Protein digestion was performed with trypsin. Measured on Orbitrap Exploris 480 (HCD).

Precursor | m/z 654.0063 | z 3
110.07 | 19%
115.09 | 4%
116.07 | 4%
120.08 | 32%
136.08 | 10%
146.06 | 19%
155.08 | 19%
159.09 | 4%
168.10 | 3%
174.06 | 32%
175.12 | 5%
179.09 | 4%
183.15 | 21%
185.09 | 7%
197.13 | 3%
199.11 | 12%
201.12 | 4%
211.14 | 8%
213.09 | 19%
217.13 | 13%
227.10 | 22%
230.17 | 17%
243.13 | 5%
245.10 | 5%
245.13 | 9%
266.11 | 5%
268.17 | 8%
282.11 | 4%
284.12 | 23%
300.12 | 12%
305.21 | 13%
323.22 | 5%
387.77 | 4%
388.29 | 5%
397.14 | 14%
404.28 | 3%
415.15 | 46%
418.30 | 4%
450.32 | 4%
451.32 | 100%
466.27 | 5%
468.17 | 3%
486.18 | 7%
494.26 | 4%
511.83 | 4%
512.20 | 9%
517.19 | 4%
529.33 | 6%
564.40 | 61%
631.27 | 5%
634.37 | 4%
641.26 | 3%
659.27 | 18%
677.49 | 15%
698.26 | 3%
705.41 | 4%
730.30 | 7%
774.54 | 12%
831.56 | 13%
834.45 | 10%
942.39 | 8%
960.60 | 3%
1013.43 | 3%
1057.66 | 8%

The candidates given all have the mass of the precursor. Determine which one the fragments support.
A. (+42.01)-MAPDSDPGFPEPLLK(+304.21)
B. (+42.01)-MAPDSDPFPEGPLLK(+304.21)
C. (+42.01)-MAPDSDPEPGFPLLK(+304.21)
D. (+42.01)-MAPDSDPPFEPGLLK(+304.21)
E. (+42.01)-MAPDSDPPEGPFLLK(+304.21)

B = (+42.01)-MAPDSDPFPEGPLLK(+304.21). Matches (b and y ions) = 7 for A, 11 for B, 7 for C, 7 for D and 5 for E.

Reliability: 0.99
Ion assignments: F immonium at 120.08 | a1 at 146.06 | internal-GP at 155.08 | b1 at 174.06 | internal-PL-CO at 183.15 | internal-PD-CO at 185.09 | internal-PE-CO at 199.11 | internal-PL at 211.14 | internal-PD at 213.09 | internal-PF-CO at 217.13 | internal-PE at 227.10 | b2 at 245.10 | internal-PF at 245.13 | internal-GPL at 268.17 | internal-PDS-H2O at 282.11 | internal-APD at 284.12 | internal-PDS at 300.12 | whole tag at 305.21 | y4++ at 387.77 | internal-PDSD at 415.15 | y1 at 451.32 | internal-PEGPL at 494.26 | internal-PDSDP at 512.20 | y7++ at 529.33 | y2 at 564.40 | internal-PDSDPF at 659.27 | y3 at 677.49 | y4 at 774.54 | y5 at 831.56 | y6 at 960.60 | y7 at 1057.66